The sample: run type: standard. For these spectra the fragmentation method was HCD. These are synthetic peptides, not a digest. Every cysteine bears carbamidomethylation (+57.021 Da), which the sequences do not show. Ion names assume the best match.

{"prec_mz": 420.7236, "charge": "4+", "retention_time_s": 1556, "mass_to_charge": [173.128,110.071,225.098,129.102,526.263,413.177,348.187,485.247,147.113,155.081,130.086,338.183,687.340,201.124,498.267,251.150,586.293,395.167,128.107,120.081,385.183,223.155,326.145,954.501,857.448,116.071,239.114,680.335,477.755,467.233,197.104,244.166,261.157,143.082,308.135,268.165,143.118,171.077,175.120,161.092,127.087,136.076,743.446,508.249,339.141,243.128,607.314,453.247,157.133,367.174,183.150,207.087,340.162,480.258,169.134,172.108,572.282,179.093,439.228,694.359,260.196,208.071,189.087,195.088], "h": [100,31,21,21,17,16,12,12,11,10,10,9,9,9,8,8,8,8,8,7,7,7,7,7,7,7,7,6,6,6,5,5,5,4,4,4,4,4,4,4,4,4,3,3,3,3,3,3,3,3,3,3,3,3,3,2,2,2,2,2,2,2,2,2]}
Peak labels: 147.11 = y1 +K, 261.16 = y2 +N, 348.19 = y3 +S, 485.25 = y4 +H, 243.13 = y4^2, 586.29 = y5 +T, 687.34 = y6 +T, 857.45 = y8 +GL, 954.50 = y9 +P, 477.76 = y9^2, 201.12 = b2 +SL, 129.10 = y1-18, 130.09 = y1-17, 467.23 = y4-18, 173.13 = a2, 127.09 = internal-PG-28, 155.08 = internal-PG, 161.09 = internal-ST-28, 171.08 = internal-ST-18, 189.09 = internal-ST, 197.10 = internal-SH-28, 207.09 = internal-SH-18, 223.16 = internal-HL-28, 225.10 = internal-SH, 239.11 = internal-TH, 251.15 = internal-HL, 268.17 = internal-LPG, 308.14 = internal-TSH-18, 326.15 = internal-TSH, 338.18 = internal-SHL, 339.14 = internal-HSN, 340.16 = internal-TTH, 413.18 = internal-STSH, 439.23 = internal-TSHL, 453.25 = internal-LTTH, 110.07 = imm(H)
Top candidate: SLSTSHLPGLTTHSNK
Estimated confidence: secure
PTMs: none | Chemical formula: C71H118N22O25 | Precursor error: +0.9 ppm | Share of listed intensity explained: 75%